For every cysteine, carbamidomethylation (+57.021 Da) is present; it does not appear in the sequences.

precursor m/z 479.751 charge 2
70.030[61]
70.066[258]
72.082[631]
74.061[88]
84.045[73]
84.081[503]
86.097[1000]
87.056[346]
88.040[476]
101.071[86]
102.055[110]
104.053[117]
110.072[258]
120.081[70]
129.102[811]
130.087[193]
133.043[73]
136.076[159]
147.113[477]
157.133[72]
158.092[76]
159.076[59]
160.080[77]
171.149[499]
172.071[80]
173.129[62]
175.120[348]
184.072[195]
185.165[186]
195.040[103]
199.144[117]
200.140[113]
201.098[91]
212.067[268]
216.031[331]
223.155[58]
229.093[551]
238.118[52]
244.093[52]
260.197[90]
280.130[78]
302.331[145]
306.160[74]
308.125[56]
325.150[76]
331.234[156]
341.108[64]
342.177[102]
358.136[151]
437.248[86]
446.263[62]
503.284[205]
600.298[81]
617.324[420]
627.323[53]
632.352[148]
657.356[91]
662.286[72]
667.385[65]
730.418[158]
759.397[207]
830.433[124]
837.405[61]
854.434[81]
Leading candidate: NNINGDALK
Confidence: high, 99%
Modified residues: none
Intensity explained: 52%
Order taken from the database: none
Explained peaks:
immonium L/I 86.097
y1-H2O 129.102
b2 229.093
immonium K-NH3 84.081
y1 147.113
immonium D 88.040
y6 617.324
a1 87.056
b2-NH3 212.067
y5 503.284
y1-NH3 130.087
y7 730.418
y3 331.234
internal NGDA 358.136
b3 342.177
a2 201.098
y2 260.197
y6-NH3 600.298
b3-NH3 325.150
y4 446.263
internal GDA 244.093

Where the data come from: The sample is from Giardia duodenalis assemblage B. Recorded for this sample: strain: WBC6; material: trophozoites; genotype: wild type (untransfected); medium: modified TYI-S-33. Cleavage enzyme: trypsin. Mass spectrometer Q Exactive HF, fragmentation HCD.